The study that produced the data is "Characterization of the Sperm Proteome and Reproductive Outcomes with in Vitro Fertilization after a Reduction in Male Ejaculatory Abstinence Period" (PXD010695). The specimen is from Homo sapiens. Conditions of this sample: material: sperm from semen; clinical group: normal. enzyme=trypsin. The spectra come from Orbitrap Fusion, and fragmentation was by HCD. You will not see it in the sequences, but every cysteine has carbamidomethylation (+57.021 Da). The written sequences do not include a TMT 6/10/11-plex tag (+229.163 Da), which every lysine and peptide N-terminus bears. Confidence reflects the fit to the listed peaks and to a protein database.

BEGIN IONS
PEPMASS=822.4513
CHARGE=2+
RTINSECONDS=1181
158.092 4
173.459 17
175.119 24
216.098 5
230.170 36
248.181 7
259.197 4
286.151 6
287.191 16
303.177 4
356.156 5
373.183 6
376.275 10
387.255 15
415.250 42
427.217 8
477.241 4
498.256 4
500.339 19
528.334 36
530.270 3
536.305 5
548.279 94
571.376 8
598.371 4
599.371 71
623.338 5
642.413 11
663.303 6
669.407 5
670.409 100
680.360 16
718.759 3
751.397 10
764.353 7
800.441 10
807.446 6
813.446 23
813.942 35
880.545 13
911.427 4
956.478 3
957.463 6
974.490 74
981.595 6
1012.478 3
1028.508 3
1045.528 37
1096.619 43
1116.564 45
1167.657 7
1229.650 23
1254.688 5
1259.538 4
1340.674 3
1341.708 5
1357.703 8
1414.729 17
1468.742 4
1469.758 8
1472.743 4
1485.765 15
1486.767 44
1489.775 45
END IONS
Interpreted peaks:
- y1 +R, 175.119
- y2 +Q, 303.177
- y4 +SS, 477.241
- y5 +A, 548.279
- y6 +N[Deamidated], 663.303
- y7 +T, 764.353
- y9 +PL, 974.490
- y10 +A, 1045.528
- y11 +A, 1116.564
- y12 +L, 1229.650
- y13 +Q, 1357.703
- b1 +G, 287.191
- b2 +Q, 415.250
- b3 +L, 528.334
- b4 +A, 599.371
- b5 +A, 670.409
- b7 +PL, 880.545
- b8 +T, 981.595
- b9 +N[Deamidated], 1096.619
- b10 +A, 1167.657
- b11 +S, 1254.688
- y1-NH3, 158.092
- y2-NH3, 286.151
- y3-NH3, 373.183
- y5-H2O, 530.270
- y9-H2O, 956.478
- y9-NH3, 957.463
- y10-NH3, 1028.508
- y13-NH3, 1340.674
- a1, 259.197
- a2, 387.255
- a3, 500.339
- a4, 571.376
- a5, 642.413
- p-H2O²⁺, 813.446
- p-NH3²⁺, 813.942
- internal SQ, 216.098
- internal PLTN[Deamidated], 427.217
- internal PLTN[Deamidated]A, 498.256
- tag ion, 230.170
Proposed peptide: GQLAAPLTN[Deamidated]ASSQR, near certain, 99%
Matched intensity: 77% | Protein match: IQ domain-containing protein N (IQCN, Q9H0B3) | Taxon: Homo sapiens | Precursor neutral mass: 1642.888 Da | Order not fixed by the main ion series: P6-L7